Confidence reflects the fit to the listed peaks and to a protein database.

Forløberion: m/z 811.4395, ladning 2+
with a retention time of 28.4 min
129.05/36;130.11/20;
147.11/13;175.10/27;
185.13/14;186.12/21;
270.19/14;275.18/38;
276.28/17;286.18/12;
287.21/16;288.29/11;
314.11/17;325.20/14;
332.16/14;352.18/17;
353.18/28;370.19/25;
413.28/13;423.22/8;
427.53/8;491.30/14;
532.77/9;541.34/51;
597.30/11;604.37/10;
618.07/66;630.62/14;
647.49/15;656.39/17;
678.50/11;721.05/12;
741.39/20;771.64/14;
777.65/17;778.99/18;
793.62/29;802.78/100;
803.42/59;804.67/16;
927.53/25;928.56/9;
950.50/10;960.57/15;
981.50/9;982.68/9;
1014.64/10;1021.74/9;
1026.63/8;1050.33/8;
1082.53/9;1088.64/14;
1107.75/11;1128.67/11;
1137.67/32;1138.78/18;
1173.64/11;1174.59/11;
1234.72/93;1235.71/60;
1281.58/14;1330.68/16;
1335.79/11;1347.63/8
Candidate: QGTTPPIWHLTDKK - very high
Modifications: none | Calculated mass: 1620.8624 Da | Cleavages seen: 10 of 13 | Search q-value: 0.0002 | Source protein: Double-stranded RNA-specific adenosine deaminase (ADAR, P55265) | Organism: Homo sapiens | Measured neutral mass: 1620.864 Da | Residues the ladder does not order: Q1-G2, P6-I7, T11-D12
What each peak is: 129.05 -> y1-H2O; 147.11 -> y1; 186.12 -> b2; 270.19 -> b3-NH3; 275.18 -> y2; 287.21 -> b3; 370.19 -> b4-H2O; 491.30 -> y4; 604.37 -> y5; 618.07 -> y10^2+; 741.39 -> y6; 802.78 -> precursor-H2O^2+; 803.42 -> precursor-NH3^2+; 927.53 -> y7; 928.56 -> y7 iso1; 1137.67 -> y9; 1138.78 -> y9 iso1; 1234.72 -> y10; 1235.71 -> y10 iso1; 1330.68 -> b12-NH3; 1335.79 -> y11; 1347.63 -> b12

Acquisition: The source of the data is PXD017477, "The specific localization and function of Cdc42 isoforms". The analysed material came from Homo sapiens. Experimental condition: strain: HEK; material: cell lysate; extract: GFP-Trap immunoprecipitation, on-bead trypsin/LysC digest; time: 2 days after transfection. Peptides were produced with trypsin as the protease. The fragmentation method was HCD, and the measurements were made on Orbitrap Fusion. MS2 resolution: low (0.5 m/z tolerance).